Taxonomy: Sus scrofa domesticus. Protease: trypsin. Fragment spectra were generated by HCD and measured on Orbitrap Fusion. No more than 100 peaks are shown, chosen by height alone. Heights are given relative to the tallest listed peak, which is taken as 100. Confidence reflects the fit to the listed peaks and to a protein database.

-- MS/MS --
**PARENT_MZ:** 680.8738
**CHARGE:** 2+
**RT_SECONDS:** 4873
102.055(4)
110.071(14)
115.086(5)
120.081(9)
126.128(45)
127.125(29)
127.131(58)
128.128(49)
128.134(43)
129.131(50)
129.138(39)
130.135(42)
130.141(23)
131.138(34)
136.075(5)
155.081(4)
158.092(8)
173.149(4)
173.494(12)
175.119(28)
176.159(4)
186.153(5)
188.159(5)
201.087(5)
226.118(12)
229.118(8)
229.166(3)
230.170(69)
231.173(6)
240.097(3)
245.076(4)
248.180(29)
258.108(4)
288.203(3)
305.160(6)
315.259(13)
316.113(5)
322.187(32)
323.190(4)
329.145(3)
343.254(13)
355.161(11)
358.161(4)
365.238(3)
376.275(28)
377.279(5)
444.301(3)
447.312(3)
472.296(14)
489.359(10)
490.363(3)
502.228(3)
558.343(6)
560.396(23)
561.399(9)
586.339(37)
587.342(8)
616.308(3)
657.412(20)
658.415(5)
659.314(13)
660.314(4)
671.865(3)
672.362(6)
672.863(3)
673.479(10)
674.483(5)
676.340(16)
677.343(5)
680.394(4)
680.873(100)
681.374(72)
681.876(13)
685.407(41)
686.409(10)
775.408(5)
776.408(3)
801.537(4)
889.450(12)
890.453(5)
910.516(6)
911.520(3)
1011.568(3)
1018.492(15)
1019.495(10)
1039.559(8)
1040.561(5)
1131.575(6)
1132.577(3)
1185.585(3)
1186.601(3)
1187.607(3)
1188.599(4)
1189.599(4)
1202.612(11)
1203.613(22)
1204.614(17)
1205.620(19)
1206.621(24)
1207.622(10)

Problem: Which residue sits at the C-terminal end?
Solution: R (arginine).

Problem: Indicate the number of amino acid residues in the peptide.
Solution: A total of 9 residues.

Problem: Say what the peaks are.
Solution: 175.12 is y1 +R | 322.19 is y2 +F | 676.34 is y5 +PQE | 775.41 is y6 +V | 889.45 is y7 +N | 1018.49 is y8 +E | 343.25 is b1 +[TMT6plex]-I | 472.30 is b2 +E | 586.34 is b3 +N | 685.41 is b4 +V | 910.52 is b6 +PQ | 1039.56 is b7 +E | 158.09 is y1-NH3 | 305.16 is y2-NH3 | 659.31 is y5-NH3 | 315.26 is a1 | 444.30 is a2 | 558.34 is a3 | 657.41 is a4 | 1011.57 is a7 | 671.87 is prec-H2O 2+ | 672.36 is prec-NH3 2+ | 680.87 is prec 2+ | 355.16 is PQE internal | 502.23 is PQEF internal | 102.06 is immonium E | 120.08 is immonium F | 230.17 is whole tag | 126.13 is reporter ion | 127.13 is reporter ion | 127.13 is reporter ion | 128.13 is reporter ion | 128.13 is reporter ion | 129.13 is reporter ion | 129.14 is reporter ion | 130.14 is reporter ion | 130.14 is reporter ion | 131.14 is reporter ion | 231.17 is whole tag isotope | 323.19 is y2 isotope | 587.34 is b3 isotope | 658.42 is a4 isotope | 660.31 is y5-NH3 isotope | 672.86 is prec-NH3 2+ isotope | 677.34 is y5 isotope | 681.37 is prec 2+ isotope | 681.88 is prec 2+ 2nd isotope | 686.41 is b4 isotope | 776.41 is y6 isotope | 890.45 is y7 isotope | 911.52 is b6 isotope | 1019.50 is y8 isotope | 1040.56 is b7 isotope

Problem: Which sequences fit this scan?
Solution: [TMT6plex]-IENVPQEFR
Estimated confidence: secure

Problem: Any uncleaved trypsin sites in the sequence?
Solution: It has none.

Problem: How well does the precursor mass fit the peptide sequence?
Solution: theoretical_mz=680.8748; error=-1.4 ppm.

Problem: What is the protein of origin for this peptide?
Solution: IF rod domain-containing protein (A0A8D1IC22), residues 330 to 338 (shared; other genes: 8).